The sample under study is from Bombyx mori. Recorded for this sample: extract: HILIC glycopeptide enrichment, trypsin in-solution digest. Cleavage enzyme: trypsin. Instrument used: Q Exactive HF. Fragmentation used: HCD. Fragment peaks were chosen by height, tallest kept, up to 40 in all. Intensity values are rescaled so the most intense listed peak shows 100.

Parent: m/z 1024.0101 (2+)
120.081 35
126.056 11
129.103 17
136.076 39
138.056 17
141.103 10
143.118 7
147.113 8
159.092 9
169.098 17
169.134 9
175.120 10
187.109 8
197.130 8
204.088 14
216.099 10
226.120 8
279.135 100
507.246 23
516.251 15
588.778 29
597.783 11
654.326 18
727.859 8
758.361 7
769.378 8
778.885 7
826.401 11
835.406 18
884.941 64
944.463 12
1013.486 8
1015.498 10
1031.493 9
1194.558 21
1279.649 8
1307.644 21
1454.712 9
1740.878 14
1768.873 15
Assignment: RTHYAESVSYLFTNVPY [0.99]
Annotated peaks:
120.08,imm. F
136.08,imm. Y
169.10,internal SV-H2O
169.13,internal VP-CO
187.11,internal SV
197.13,internal VP
216.10,internal TN
279.14,y2
507.25,b9-H2O^2
516.25,b9^2
588.78,b10-H2O^2
597.78,b10^2
654.33,b11^2
727.86,b12^2
758.36,b6
769.38,b13-H2O^2
826.40,b14-H2O^2
835.41,b14^2
884.94,b15^2
944.46,b8
1013.49,b9-H2O
1015.50,prec-NH3^2
1031.49,b9
1194.56,b10
1279.65,a11
1307.64,b11
1454.71,b12
1740.88,a15
1768.87,b15